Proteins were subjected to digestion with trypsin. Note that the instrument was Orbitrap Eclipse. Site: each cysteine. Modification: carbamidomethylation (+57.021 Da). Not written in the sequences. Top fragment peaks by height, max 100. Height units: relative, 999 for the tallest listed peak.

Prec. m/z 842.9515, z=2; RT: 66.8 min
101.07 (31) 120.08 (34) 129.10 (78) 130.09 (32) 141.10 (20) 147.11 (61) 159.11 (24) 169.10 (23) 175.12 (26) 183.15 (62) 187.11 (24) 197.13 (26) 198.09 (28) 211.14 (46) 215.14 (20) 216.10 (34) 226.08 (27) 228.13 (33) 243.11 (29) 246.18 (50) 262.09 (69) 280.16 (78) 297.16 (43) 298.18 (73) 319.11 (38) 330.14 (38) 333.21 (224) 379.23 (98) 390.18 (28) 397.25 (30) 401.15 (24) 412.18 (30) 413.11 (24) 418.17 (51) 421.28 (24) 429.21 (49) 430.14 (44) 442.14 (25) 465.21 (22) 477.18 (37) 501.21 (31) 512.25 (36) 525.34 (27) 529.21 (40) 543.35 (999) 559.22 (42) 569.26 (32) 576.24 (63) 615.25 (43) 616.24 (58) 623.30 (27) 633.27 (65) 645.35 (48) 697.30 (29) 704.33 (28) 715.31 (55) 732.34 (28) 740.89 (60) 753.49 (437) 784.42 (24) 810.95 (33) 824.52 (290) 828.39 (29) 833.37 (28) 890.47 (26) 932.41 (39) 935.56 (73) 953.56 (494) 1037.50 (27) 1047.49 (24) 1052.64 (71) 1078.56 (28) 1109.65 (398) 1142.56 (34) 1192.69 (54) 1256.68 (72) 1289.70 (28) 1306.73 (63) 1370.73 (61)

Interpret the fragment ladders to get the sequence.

Precursor m/z 842.9515, charge 2+, neutral mass 1683.888 Da.

y-ion series, C-terminus onward, starting at 19.018 (water plus a proton):
y1 147.11: +128.09 = K
y2 246.18: +99.07 = V
y3 333.21: +87.03 = S
y5 543.35: +210.14 = a gap that fits L/I + P (order open)
y7 753.49: +210.14 = a gap that fits L/I + P (order open)
y8 824.52: +71.03 = A
y9 953.56: +129.04 = E
y10 1052.64: +99.08 = V
y11 1109.65: +57.01 = G
y12 1256.68: +147.03 = M(+15.99)
y13 1370.73: +114.05 = N
Whole peptide (MH+) minus the last y ion: 314.17 = a gap that fits K + W (order open)

The b series is read from the N-terminus and starts from a proton (1.007):
b2 187.11: +186.10 = a gap that fits S + V (order open)
b4 429.21: +242.10 = a gap that fits N + Q (order open)
b5 576.24: +147.03 = M(+15.99)
b6 633.27: +57.03 = G
b7 732.34: +99.07 = V
b9 932.41: +200.07 = a gap that fits A + E (order open)
b11 1142.56: +210.15 = a gap that fits L/I + P (order open)

Across the two ladders, b 187.11 to the complement of y 1370.73: 128.06 = Q

Reading, N- to C-terminus: [186.10 Da]QNM[+15.9949]GVEA[210.15 Da][210.14 Da]SVK (unresolved stretches are given as masses).

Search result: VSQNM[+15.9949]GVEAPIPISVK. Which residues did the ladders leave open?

186.10 Da is VS, whose residues add up to 186.100.
210.15 Da is PI, whose residues add up to 210.137.
210.14 Da is PI, whose residues add up to 210.137.
The whole peptide comes to 1683.887 Da, against 1683.888 measured.

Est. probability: 0.99
Fragment annotation: 147.11: y1, 246.18: y2, 333.21: y3, 543.35: y5, 753.49: y7, 824.52: y8, 953.56: y9, 1052.64: y10, 1109.65: y11, 1256.68: y12, 1370.73: y13, 187.11: b2, 429.21: b4, 576.24: b5, 633.27: b6, 732.34: b7, 932.41: b9, 1142.56: b11, 129.10: y1-18, 130.09: y1-17, 525.34: y5-18, 935.56: y9-18, 1192.69: y12-64, 740.89: y14-18(2+), 784.42: y15-18(2+), 169.10: b2-18, 297.16: b3-18, 412.18: b4-17, 512.25: b5-64, 559.22: b5-17, 616.24: b6-17, 715.31: b7-17, 159.11: a2, 810.95: prec-64(2+), 183.15: PI-28 internal, 198.09: SQ-18 internal, 211.14: PI internal, 216.10: SQ internal, 243.11: QN internal, 262.09: NM[+15.9949] internal, 280.16: PIS-18 internal, 298.18: PIS internal, 319.11: NM[+15.9949]G internal, 330.14: SQN internal, 379.23: APIP internal, 397.25: PISV internal, 418.17: NM[+15.9949]GV internal, 421.28: PIPI internal, 477.18: SQNM[+15.9949] internal, 101.07: imm(Q)